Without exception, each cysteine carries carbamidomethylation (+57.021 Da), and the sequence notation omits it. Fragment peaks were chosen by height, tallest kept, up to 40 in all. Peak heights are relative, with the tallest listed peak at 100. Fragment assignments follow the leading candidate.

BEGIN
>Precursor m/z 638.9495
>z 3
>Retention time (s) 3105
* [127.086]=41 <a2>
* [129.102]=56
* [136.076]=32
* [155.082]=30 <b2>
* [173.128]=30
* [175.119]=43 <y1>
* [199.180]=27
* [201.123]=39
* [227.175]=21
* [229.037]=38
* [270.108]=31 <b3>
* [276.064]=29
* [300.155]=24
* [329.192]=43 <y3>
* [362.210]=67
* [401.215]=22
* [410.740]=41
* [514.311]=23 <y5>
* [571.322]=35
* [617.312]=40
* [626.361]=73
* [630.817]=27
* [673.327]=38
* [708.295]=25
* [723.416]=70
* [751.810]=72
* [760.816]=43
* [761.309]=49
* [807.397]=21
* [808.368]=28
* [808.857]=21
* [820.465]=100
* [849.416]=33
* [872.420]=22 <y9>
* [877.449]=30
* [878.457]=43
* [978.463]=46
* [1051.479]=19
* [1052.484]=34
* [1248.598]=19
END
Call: GPDWEWGSQDGGEGKPGR 0.90
Mods: none
Calculated mass: 1913.8293 Da
Precursor error: -1.3 ppm
Intensity explained: 15%
Bonds covered: 6 of 17
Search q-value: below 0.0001
Source protein: E3 ubiquitin-protein ligase MIB2 (MIB2, Q96AX9)
Protein positions: 166-183
Species: Homo sapiens
Neutral mass: 1913.827 Da
Residues the ladder does not order: G1-P2, W4-Q9, D10-E13, G14-K15, P16-G17
Further peaks fit a co-eluting peptide: DCYKEEEHLTQSIVPPPKPER, charge 4, m/z 638.82; its peaks: 276.06 (b2), 401.22 (y3), 626.36 (y5), 723.42 (y6), 820.47 (y7)

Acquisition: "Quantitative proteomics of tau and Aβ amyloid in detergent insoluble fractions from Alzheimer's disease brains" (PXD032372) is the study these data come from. Organism(s): Homo sapiens. Conditions of this sample: material: frontal cortex; clinical group: Alzheimer's disease. The digest was prepared with trypsin. Spectra were recorded on Orbitrap Eclipse using HCD fragmentation.